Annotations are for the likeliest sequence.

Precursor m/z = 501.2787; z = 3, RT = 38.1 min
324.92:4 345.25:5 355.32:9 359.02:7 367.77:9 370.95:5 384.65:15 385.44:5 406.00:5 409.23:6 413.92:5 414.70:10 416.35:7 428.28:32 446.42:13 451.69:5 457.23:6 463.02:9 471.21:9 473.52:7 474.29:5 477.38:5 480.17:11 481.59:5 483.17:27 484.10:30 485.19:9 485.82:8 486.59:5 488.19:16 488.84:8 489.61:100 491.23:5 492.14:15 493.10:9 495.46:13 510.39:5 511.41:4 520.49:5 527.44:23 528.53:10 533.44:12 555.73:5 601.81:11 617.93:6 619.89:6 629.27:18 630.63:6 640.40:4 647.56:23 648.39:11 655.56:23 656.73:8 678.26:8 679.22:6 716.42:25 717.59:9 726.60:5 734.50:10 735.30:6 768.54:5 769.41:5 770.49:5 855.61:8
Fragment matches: 345.25: y3; 446.42: y4; 533.44: y5; 647.56: y6; 734.50: y7; 367.77: y7 2+; 527.44: b5; 768.54: b7; 855.61: b8; 629.27: b12 2+; 510.39: b5-NH3; 428.28: b4 or b8 2+; 655.56: b6 or b13-H2O 2+; 495.46: p-H2O 3+; 528.53: b5 isotope; 648.39: y6 isotope
Best match: KIDAVQLSNSTVAR
Reliability: secure
Also possible: none
Elemental formula: C63H112N20O22
Intensity explained: 30%
Bond coverage: 7 of 13
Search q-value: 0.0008
Precursor neutral mass: 1500.814 Da

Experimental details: The sample was prepared from Homo sapiens. The digesting enzyme was trypsin. Instrument: LTQ Orbitrap Velos, CID. MS2 resolution: low (0.5 m/z tolerance).